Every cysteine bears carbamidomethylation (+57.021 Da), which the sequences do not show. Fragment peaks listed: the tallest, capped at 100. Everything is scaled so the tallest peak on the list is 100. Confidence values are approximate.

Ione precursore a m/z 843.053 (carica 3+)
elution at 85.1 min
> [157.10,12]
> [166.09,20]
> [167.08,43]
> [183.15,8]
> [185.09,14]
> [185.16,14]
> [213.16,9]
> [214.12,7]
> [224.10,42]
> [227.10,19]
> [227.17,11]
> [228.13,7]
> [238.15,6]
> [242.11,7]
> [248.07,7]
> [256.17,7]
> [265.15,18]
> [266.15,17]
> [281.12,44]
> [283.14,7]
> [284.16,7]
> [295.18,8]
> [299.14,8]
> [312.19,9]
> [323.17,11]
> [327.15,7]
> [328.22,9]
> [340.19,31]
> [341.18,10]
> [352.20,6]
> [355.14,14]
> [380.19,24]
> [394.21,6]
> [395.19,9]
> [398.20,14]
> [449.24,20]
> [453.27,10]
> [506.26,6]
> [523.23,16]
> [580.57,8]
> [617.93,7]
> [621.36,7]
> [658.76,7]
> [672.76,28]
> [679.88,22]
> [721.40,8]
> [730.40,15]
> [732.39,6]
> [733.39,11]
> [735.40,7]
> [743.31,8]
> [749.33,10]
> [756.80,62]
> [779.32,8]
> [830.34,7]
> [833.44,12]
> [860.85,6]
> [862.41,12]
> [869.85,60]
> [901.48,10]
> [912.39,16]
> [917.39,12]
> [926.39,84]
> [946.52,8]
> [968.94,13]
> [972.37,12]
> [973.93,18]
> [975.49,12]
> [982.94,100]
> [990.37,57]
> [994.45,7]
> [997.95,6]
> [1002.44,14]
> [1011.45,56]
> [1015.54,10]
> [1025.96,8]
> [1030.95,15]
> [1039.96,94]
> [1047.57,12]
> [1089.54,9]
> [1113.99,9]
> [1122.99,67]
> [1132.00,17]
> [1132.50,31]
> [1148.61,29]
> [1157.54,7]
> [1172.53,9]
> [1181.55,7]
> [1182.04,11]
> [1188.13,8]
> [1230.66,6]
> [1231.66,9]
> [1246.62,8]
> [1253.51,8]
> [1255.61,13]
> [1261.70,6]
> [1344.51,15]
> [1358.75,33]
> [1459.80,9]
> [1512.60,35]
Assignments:
166.09 y1+
265.15 y2+
449.24 y4+
506.26 y5+
1015.54 y10+
248.07 b2+
830.34 b7+
990.37 b8+
1344.51 b11+
672.76 b11++
1512.60 b13+
756.80 b13++
869.85 b15++
926.39 b16++
982.94 b17++
1011.45 b18++
1039.96 b19++
1132.00 b21++
972.37 b8-H2O+
860.85 b15-H2O++
917.39 b16-H2O++
973.93 b17-H2O++
1002.44 b18-H2O++
1030.95 b19-H2O++
1122.99 b21-H2O++
1172.53 b22-H2O++
157.10 internal PS-CO
167.08 internal PS-H2O
185.09 internal PS
224.10 internal GPS-H2O
227.10 internal PE
227.17 internal LL
228.13 internal LGG
242.11 internal GPS
266.15 internal PAP
284.16 internal PSV
299.14 internal GGPS
340.19 internal PEL
341.18 internal GPSV
355.14 internal CPP
395.19 internal PAPE
453.27 internal PELL
523.23 internal PPCPA
621.36 internal PAPELL
1132.50 b21++ 13C
Assignment: SCDKTHTCPPCPAPELLGGPSVF - 99%
Calculated monoisotopic mass: 2526.1342 Da | Cleavages seen: 12 of 22 | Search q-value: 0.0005 | Neutral mass: 2526.137 Da | Residues whose order the peaks leave open: S1-C2, D3-T7, P9-C11, P12-A13, P14-E15, P20-S21

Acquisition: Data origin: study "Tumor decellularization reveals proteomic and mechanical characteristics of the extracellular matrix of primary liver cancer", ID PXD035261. This sample is of Homo sapiens origin. Protein cleavage by trypsin. Tandem mass spectra were obtained on Orbitrap Fusion Lumos by means of HCD fragmentation.